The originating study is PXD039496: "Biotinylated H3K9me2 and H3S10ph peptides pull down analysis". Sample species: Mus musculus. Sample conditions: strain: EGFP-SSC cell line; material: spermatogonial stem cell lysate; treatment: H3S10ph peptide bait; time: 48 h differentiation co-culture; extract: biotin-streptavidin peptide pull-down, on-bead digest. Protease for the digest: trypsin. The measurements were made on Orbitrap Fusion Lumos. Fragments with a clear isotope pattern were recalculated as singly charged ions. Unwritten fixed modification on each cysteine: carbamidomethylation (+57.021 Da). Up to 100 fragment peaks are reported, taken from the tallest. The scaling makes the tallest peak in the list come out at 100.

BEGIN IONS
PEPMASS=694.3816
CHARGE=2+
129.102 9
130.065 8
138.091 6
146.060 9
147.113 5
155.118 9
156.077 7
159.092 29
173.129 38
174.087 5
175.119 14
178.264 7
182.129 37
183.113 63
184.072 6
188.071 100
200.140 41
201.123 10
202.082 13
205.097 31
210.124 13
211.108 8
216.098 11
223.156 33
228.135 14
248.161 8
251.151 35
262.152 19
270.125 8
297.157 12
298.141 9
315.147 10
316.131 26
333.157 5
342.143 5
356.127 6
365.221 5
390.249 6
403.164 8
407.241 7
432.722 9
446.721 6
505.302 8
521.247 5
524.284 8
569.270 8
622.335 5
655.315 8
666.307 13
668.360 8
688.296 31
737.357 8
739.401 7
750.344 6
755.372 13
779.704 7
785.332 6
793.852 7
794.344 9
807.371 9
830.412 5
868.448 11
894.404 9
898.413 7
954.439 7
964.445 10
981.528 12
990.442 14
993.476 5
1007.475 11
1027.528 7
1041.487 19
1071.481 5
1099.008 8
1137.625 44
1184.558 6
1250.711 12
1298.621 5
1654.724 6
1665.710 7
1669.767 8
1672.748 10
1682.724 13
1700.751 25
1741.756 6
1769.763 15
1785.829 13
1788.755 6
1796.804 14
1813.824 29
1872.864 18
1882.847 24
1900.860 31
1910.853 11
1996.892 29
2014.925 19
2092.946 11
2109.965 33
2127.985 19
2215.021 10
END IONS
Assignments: 129.102 -> y1-18; 147.113 -> y1; 223.156 -> a2; 248.161 -> y2; 251.151 -> b2; 407.241 -> b4; 505.302 -> y5; 668.360 -> y6; 739.401 -> y7; 868.448 -> y8; 981.528 -> y9; 1027.528 -> b10; 1137.625 -> y11; 1250.711 -> y12
Possible sequences:
1. HLGVIEAYSGLTK (high, 90%)
Theoretical neutral mass: 1386.7507 Da; Precursor error: -1.5 ppm; Cleavages seen: 10 of 12; Source protein: ATP-dependent RNA helicase A (Dhx9, O70133); Specificity: one end was not made by the enzyme; Order not fixed by the main ion series: G3-V4, S9-G10